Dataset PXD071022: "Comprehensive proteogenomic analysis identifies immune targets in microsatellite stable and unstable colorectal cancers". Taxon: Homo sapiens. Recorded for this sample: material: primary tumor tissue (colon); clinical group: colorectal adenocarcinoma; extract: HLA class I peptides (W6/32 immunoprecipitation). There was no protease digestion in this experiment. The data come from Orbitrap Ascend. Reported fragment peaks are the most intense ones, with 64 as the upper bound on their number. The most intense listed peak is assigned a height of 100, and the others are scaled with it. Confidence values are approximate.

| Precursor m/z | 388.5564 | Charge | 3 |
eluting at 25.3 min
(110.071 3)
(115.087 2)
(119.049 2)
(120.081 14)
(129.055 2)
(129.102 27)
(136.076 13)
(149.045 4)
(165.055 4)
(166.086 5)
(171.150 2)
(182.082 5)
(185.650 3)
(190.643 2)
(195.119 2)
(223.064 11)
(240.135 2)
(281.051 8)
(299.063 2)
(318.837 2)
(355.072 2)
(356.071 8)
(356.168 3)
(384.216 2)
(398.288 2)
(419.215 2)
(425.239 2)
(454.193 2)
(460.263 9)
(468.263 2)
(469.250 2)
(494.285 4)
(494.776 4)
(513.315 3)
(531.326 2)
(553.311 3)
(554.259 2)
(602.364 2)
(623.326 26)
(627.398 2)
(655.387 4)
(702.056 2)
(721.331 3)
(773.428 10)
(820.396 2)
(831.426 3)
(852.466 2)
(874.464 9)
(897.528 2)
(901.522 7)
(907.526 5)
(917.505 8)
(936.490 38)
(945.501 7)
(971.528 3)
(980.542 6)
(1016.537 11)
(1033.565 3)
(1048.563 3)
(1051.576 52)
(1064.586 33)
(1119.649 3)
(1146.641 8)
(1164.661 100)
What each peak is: 166.086 [y1+], 398.288 [b3+], 513.315 [b4+], 655.387 [b6+], 897.528 [b8+], 190.643 [b3-H2O++], 627.398 [a6+], 120.081 [F immonium]
Top hit: RKIDAAKNTF [90%]
Mods: none
Calculated mass: 1162.6459 Da
Precursor error: +1.3 ppm
Share of listed intensity explained: 7%
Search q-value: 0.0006
Protein's organism: Homo sapiens
Measured neutral mass: 1162.647 Da
Order taken from the database: R1-I3, K7-N8